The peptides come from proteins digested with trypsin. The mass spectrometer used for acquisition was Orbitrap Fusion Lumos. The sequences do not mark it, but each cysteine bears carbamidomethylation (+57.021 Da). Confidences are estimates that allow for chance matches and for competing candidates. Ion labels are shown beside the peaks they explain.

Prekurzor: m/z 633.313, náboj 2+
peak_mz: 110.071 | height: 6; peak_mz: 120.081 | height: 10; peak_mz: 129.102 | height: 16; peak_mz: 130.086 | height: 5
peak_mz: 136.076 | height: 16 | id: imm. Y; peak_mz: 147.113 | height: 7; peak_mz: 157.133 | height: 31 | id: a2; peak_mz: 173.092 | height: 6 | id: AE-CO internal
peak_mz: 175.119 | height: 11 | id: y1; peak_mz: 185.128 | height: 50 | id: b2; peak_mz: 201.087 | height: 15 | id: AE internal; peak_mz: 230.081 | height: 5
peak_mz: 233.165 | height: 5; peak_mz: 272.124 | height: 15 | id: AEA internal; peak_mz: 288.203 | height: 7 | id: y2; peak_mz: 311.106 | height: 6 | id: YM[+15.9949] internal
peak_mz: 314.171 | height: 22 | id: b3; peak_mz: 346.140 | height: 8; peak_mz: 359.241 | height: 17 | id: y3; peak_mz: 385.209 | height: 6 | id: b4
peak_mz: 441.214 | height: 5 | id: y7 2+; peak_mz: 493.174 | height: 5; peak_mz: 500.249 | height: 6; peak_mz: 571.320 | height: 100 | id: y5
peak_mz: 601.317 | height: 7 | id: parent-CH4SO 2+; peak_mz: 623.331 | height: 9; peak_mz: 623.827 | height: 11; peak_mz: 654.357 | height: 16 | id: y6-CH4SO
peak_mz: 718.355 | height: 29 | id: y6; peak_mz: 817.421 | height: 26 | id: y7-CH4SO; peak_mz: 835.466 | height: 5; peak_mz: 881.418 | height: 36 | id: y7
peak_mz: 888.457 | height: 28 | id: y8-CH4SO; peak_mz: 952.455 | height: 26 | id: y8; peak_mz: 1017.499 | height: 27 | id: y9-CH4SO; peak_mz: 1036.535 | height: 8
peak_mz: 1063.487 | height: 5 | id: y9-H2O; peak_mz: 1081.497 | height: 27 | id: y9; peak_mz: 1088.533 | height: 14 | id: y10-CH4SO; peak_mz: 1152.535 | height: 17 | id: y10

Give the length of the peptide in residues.
11 residues.

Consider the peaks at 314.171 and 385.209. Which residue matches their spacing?
Observed difference: 71.038. Matching residue: alanine (A). Residue mass: 71.037.

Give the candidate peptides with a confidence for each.
1. IAEAYM[+15.9949]PDAIR (99%)

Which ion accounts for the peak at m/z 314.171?
Ion: b3. m/z: 314.171. Corresponds to the first 3 residues (IAE), charge 1+.